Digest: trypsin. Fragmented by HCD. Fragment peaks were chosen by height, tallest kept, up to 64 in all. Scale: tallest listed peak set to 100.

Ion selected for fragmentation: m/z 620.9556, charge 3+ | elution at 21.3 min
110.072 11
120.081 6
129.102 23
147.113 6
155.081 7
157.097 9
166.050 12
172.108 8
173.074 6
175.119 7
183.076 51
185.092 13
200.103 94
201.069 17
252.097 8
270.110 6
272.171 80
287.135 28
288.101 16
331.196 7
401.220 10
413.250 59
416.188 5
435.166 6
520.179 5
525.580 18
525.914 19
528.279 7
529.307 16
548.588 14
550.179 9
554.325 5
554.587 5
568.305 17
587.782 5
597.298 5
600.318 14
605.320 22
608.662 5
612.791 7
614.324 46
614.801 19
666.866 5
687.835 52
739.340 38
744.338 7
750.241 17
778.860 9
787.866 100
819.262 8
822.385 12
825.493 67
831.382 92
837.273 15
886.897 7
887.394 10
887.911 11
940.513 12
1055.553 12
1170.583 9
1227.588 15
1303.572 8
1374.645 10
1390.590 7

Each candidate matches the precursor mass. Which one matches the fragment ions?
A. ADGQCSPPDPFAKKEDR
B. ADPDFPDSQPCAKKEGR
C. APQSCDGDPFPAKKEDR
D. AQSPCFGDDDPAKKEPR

(D)
Matching the b and y ions to the spectrum gives 1 for A, 1 for B, 4 for C and 16 for D.

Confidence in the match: very high, 99%
Fragment ions: 175.119 y1 +R; 272.171 y2 +P; 529.307 y4 +KE; 825.493 y7 +PAK; 413.250 y7++; 940.513 y8 +D; 1055.553 y9 +D; 528.279 y9++; 1170.583 y10 +D; 1227.588 y11 +G; 687.835 y12++ +F; 739.340 y13++ +C; 787.866 y14++ +P; 525.580 y14+++; 831.382 y15++ +S; 554.587 y15+++; 200.103 b2 +AQ; 287.135 b3 +S; 778.860 y14-H2O++; 822.385 y15-H2O++; 886.897 y16-NH3++; 183.076 b2-NH3; 270.110 b3-NH3; 172.108 a2; 157.097 internal SP-CO; 173.074 internal PC-CO; 185.092 internal SP; 201.069 internal PC; 288.101 internal SPC; 435.166 internal SPCF; 554.325 internal PAKKE; 120.081 immonium F; 525.914 y14+++ iso1; 887.394 y16-NH3++ iso1